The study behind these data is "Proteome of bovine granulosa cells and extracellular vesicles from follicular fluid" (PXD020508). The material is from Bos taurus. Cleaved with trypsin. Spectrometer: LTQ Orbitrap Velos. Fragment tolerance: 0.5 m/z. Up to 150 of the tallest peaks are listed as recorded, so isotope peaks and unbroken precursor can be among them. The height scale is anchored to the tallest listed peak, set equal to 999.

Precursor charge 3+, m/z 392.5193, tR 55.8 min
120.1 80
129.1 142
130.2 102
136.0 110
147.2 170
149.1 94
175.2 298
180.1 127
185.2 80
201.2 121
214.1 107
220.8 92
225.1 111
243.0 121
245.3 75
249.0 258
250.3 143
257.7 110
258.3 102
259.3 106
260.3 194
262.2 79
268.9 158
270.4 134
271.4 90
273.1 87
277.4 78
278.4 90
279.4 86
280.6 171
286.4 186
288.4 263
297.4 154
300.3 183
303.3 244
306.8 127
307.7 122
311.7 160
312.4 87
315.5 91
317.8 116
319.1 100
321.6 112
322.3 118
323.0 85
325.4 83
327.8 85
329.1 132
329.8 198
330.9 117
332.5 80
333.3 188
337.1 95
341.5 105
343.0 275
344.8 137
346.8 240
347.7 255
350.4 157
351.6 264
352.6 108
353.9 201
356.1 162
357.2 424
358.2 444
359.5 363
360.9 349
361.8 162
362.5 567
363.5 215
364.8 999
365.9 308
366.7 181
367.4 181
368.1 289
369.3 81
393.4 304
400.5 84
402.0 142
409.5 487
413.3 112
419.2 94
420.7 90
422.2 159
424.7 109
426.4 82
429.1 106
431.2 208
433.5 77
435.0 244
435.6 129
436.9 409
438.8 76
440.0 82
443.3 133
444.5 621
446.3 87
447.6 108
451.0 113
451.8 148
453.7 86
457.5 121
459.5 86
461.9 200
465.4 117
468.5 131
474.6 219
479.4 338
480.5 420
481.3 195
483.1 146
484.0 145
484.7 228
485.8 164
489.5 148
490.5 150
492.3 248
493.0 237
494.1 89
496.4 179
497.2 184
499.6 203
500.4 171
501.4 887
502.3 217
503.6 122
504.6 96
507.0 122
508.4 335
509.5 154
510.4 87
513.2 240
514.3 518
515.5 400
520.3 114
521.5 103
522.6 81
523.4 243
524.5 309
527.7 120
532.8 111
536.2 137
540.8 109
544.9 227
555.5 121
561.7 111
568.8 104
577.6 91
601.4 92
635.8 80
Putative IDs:
#1 ENDQIGC(cam)ALR	0.55
Precursor neutral mass: 1174.536 Da
Explained peaks: 501.4: b9++ or y4-H2O+; 409.5: y7++ or b7++; 359.5: y3+; 175.2: y1+; 288.4: y2+